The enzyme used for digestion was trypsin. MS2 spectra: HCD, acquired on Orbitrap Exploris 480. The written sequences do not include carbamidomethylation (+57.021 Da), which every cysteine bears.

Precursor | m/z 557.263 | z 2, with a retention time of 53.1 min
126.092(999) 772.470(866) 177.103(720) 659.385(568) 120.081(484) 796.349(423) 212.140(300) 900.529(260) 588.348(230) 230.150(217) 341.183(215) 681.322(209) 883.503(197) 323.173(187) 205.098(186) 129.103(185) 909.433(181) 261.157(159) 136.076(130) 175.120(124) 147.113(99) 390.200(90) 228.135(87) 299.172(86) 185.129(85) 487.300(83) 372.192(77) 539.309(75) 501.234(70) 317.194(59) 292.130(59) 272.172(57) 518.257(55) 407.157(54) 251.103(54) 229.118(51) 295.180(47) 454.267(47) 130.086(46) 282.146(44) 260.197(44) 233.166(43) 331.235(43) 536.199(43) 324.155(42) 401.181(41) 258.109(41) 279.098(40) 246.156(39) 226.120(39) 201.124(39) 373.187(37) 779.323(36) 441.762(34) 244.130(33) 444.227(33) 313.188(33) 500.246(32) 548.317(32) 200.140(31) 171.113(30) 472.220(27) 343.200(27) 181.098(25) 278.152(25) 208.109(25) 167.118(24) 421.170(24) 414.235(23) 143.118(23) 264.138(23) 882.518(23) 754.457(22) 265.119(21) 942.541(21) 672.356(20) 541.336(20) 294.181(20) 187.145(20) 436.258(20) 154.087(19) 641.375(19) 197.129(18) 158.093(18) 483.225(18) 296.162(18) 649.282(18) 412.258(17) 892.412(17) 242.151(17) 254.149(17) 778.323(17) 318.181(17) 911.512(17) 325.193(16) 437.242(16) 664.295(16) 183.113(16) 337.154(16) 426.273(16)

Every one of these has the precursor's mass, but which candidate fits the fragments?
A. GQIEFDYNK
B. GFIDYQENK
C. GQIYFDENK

B
Totals of matched b and y ions: 3 for A, 9 for B and 4 for C.

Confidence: 99%
Fragment ions: 177.103 [a2], 120.081 [imm(F)], 796.349 [y6], 681.322 [y5], 205.098 [b2], 129.103 [y1-H2O], 909.433 [y7], 261.157 [y2], 136.076 [imm(Y)], 147.113 [y1], 390.200 [y3], 372.192 [y3-H2O], 501.234 [y4-NH3], 518.257 [y4], 407.157 [internal DYQ], 130.086 [y1-NH3], 536.199 [internal DYQE], 779.323 [y6-NH3], 244.130 [y2-NH3], 500.246 [y4-H2O], 421.170 [internal YQE], 892.412 [y7-NH3], 318.181 [b3], 664.295 [y5-NH3]